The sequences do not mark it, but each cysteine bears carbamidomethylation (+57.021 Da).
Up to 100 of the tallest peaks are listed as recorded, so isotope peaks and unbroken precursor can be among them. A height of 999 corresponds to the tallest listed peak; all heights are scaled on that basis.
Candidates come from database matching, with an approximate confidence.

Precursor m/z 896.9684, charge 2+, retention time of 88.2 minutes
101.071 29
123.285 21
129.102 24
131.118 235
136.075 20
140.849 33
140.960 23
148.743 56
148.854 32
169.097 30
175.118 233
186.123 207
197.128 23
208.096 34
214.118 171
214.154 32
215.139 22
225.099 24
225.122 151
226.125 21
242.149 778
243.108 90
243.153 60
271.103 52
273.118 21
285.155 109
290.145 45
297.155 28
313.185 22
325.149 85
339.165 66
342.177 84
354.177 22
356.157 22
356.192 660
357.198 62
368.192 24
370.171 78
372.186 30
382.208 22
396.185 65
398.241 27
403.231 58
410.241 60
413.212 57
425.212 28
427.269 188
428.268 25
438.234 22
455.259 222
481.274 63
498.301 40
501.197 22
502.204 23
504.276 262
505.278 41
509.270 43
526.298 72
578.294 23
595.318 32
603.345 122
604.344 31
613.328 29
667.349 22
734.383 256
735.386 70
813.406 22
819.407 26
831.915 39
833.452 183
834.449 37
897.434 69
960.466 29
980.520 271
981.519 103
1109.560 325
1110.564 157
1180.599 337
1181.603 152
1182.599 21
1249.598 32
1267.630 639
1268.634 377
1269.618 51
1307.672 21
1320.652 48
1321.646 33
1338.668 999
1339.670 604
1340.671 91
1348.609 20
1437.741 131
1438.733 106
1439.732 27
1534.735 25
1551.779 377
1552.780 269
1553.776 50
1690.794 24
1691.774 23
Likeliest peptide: LQNVASAEFVMVTLDR (prob. 99%)
PTMs: none
Monoisotopic mass: 1791.9189 Da
Precursor mass error: +1.9 ppm
Cleavages seen: 14 of 15
Protein's organism: Marchantia polymorpha
Peak identities: 175.118: y1, 290.145: y2, 403.231: y3, 504.276: y4, 603.345: y5, 734.383: y6, 833.452: y7, 980.520: y8, 1109.560: y9, 1180.599: y10, 1267.630: y11, 1338.668: y12, 1437.741: y13, 1551.779: y14, 242.149: b2, 356.192: b3, 455.259: b4, 526.298: b5, 613.328: b6, 813.406: b8, 273.118: y2-NH3, 1320.652: y12-H2O, 831.915: y15-NH3²⁺, 225.122: b2-NH3, 339.165: b3-NH3, 438.234: b4-NH3, 509.270: b5-NH3, 595.318: b6-H2O, 214.154: a2, 498.301: a5, 186.123: int(NV-CO), 197.128: int(TL-H2O), 214.118: int(NV), 215.139: int(TL), 243.108: int(QN), 285.155: int(NVA), 342.177: int(QNV), 372.186: int(NVAS), 413.212: int(QNVA), 101.071: imm. Q, 226.125: b2-NH3+i, 243.153: b2+i, 357.198: b3+i, 505.278: y4+i, 604.344: y5+i, 735.386: y6+i, 834.449: y7+i, 981.519: y8+i, 1110.564: y9+i, 1181.603: y10+i, 1182.599: y10+2i, 1268.634: y11+i, 1321.646: y12-H2O+i, 1339.670: y12+i, 1340.671: y12+2i, 1438.733: y13+i, 1439.732: y13+2i, 1552.780: y14+i, 1553.776: y14+2i

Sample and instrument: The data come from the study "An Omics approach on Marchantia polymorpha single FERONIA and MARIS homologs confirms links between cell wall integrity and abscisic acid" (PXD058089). This one is from Marchantia polymorpha. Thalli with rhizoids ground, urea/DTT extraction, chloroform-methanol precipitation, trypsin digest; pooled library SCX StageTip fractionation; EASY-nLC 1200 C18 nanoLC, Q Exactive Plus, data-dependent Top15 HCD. Sample details: run type: fraction series; material: thallus with rhizoids; pooled conditions: Tak-1, Tak-2, Mpfer-1, Mpmri-1; extract: strong cation exchange fractionation; fraction: SCX fraction 8. The digest was prepared with trypsin. The mass spectrometer used was Q Exactive Plus, with HCD as the fragmentation method.